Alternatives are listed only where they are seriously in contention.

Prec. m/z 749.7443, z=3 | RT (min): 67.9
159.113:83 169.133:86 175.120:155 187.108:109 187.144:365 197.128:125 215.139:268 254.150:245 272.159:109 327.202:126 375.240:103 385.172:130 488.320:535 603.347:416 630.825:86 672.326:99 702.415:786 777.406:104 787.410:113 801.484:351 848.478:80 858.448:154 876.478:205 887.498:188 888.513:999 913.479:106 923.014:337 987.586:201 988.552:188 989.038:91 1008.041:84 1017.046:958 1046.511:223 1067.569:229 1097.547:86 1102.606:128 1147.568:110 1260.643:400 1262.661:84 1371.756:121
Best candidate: LTGMAFRVPTADVSVVDLTVR
Match confidence: 99%
Modifications: none | Chemical formula: C99H167N27O30S | Calculated mass: 2246.2093 Da | Precursor mass error: +0.8 ppm
What each peak is: 159.113 internal-VS-CO; 175.120 y1; 187.108 internal-VS; 187.144 a2; 197.128 b2-H2O; 215.139 b2; 254.150 b3-H2O; 272.159 b3; 375.240 y3; 385.172 internal-PTAD; 488.320 y4; 603.347 y5; 630.825 b12++; 702.415 y6; 777.406 b7; 801.484 y7; 848.478 a8; 876.478 b8; 887.498 y16++; 888.513 y8; 923.014 y17++; 987.586 y9; 1008.041 y19-H2O++; 1017.046 y19++; 1067.569 y20++; 1102.606 y10; 1260.643 b12; 1371.756 y13

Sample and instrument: The sample under study is from Maribacter sp. MAR_2009_72. The sample: strain: MAR_2009_72 (DSM 29384); material: cells; medium: HaHa_100V with 0.3 g/L casamino acids; treatment: galactose; dose: 2 g/L; time: harvest at OD600 0.25. The proteins were cleaved with trypsin. Instrument: Q Exactive HF, HCD.